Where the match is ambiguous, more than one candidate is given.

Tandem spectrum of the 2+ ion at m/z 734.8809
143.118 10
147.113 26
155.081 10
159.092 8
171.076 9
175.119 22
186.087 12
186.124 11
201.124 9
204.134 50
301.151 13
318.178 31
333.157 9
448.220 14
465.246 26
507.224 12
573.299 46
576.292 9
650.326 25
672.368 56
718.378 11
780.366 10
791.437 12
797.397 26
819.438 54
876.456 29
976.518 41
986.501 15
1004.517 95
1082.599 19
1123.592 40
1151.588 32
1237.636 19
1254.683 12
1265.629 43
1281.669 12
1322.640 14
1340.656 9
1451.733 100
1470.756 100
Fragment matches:
147.113 y1
186.087 GQ internal
186.124 y2-H2O
201.124 SI internal
204.134 y2
301.151 y3-NH3
318.178 y3
333.157 FGQ internal
448.220 y4-NH3
465.246 y4
573.299 b5
576.292 b10^2
650.326 y6
672.368 b6
780.366 y7-NH3
791.437 a7
797.397 y7
819.438 b7
876.456 b8
976.518 a9
986.501 b9-H2O
1004.517 b9
1123.592 a10
1151.588 b10
1237.636 a11
1265.629 b11
1322.640 b12
Proposed sequence: SRSIEVFGQFNGK
Assignment confidence: confident
Alternative assignments: none found
Chemical formula: C65H101N19O20 | Share of listed intensity explained: 70%

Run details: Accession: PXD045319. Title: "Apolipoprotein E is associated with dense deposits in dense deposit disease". The sample was prepared from Homo sapiens. Digest: trypsin.